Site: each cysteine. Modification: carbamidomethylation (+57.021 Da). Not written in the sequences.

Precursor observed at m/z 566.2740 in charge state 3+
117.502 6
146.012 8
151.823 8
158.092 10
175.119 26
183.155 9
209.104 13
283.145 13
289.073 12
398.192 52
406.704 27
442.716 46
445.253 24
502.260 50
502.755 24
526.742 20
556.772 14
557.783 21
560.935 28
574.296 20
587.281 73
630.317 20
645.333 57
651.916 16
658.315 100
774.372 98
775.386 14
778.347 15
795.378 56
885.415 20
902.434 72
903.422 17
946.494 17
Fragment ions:
y1-NH3 158.09
y1 175.12
int AH 209.10
b7^2 398.19
y8-H2O^2 442.72
y4 445.25
b9^2 526.74
y5 574.30
b5 587.28
y6 645.33
b6 658.32
y7 774.37
b7-NH3 778.35
b7 795.38
y8-NH3 885.42
y8 902.43
Peptide matches:
1) RTEAEAHQEAEAQAR - almost certain, 99%
Modified residues: none | Precursor mass error: +4.5 ppm | Share of listed intensity explained: 70% | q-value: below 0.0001 | Protein's organism: Mus musculus | Observed mass: 1695.800 Da | Residues whose order the peaks leave open: R1-E5, A12-A14

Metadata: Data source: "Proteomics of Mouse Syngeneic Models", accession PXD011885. This one is from Mus musculus. Experimental condition: strain: EL4; tumor type: T cell lymphoma; extract: membrane-enriched fraction. Proteins were subjected to digestion with trypsin. For these measurements the instrument was Q Exactive and fragmentation was done by HCD.